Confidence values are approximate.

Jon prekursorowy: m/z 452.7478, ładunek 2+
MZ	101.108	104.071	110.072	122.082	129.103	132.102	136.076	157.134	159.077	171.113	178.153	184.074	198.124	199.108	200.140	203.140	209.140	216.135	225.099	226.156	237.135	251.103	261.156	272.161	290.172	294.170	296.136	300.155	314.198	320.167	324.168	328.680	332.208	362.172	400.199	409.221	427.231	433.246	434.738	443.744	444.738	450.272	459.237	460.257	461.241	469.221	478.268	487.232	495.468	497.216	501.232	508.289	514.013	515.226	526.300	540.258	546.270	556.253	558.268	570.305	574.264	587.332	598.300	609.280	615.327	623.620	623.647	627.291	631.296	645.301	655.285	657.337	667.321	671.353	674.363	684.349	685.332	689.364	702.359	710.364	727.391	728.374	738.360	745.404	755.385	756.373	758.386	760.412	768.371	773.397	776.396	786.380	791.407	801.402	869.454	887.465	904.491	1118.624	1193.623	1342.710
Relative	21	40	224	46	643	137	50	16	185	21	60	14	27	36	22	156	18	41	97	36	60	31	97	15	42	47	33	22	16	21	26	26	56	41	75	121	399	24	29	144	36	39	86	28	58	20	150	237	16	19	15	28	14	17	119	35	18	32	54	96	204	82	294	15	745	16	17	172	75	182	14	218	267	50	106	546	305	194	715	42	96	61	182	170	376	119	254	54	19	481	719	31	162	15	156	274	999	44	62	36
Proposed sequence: KSYVHSAL
Conf.: 99%
Modifications: none | Elemental formula: C41H65N11O12 | Monoisotopic mass: 903.4814 Da | Share of listed intensity explained: 68% | Cleavages seen: 7 of 7 | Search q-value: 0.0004 | Species: Homo sapiens | Neutral mass: 903.481 Da
Ions assigned: 132.102 y1; 203.140 y2; 290.172 y3; 427.231 y4; 526.300 y5; 689.364 y6; 776.396 y7; 216.135 b2; 478.268 b4; 615.327 b5; 702.359 b6; 773.397 b7; 272.161 y3-H2O; 409.221 y4-H2O; 508.289 y5-H2O; 671.353 y6-H2O; 758.386 y7-H2O; 198.124 b2-H2O; 199.108 b2-NH3; 362.172 b3-NH3; 460.257 b4-H2O; 461.241 b4-NH3; 598.300 b5-NH3; 684.349 b6-H2O; 685.332 b6-NH3; 755.385 b7-H2O; 756.373 b7-NH3; 101.108 a1; 450.272 a4; 587.332 a5; 674.363 a6; 745.404 a7; 443.744 p-H2O++; 904.491 p; 159.077 int(SA); 209.140 int(VH-CO); 225.099 int(HS); 237.135 int(VH); 251.103 int(SY); 296.136 int(HSA); 324.168 int(VHS); 400.199 int(YVH); 487.232 int(SYVH); 110.072 imm(H); 136.076 imm(Y)

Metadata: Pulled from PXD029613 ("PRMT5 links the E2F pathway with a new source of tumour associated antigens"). Sample species: Homo sapiens. Experimental condition: strain: HCT116; material: colon cancer cells. No protease was used to prepare these peptides. Spectra from Orbitrap Fusion Lumos.